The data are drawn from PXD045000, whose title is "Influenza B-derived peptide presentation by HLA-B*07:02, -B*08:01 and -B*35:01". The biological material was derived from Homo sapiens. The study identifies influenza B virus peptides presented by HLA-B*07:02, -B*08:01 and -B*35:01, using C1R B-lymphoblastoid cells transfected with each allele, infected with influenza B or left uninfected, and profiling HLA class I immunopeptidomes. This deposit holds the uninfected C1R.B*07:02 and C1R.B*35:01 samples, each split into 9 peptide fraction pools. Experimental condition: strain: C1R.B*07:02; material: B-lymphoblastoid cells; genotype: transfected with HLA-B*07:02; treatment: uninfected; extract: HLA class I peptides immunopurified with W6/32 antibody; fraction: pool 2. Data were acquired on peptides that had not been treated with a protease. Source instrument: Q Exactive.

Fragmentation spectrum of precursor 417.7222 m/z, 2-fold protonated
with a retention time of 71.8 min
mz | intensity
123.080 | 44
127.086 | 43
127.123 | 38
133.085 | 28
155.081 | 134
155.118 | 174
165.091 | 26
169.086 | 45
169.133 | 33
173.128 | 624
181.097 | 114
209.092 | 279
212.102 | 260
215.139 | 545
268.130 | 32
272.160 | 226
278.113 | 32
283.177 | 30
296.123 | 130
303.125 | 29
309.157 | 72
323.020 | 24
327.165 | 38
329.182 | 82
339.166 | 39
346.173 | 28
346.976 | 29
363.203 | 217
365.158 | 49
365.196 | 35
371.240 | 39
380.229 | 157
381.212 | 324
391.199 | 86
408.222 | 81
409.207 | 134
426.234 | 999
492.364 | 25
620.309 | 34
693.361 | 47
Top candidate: (pyro)-QPSIPGGPV (very strong)
PTMs: cyclisation to pyroglutamate on the N-terminus; Formula: C38H59N9O12; Monoisotopic mass: 833.4283 Da; Precursor error: +1.8 ppm; Share of listed intensity explained: 65%; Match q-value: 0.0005; From protein: Alpha-2-HS-glycoprotein (AHSG, P12763); Observed mass: 833.430 Da; Stretches of unproven order: Q1-P2, P8-V9
Peak identities:
| m/z | ion |
|---|---|
| 215.14 | y2 |
| 272.16 | y3 |
| 329.18 | y4 |
| 426.23 | y5 |
| 209.09 | b2 |
| 296.12 | b3 |
| 409.21 | b4 |
| 620.31 | b7 |
| 278.11 | b3-H2O |
| 391.20 | b4-H2O |
| 181.10 | a2 |
| 268.13 | a3 |
| 381.21 | a4 |
| 127.09 | internal-PG-CO |
| 155.08 | internal-PG |
| 212.10 | internal-PGG |
| 309.16 | internal-PGGP |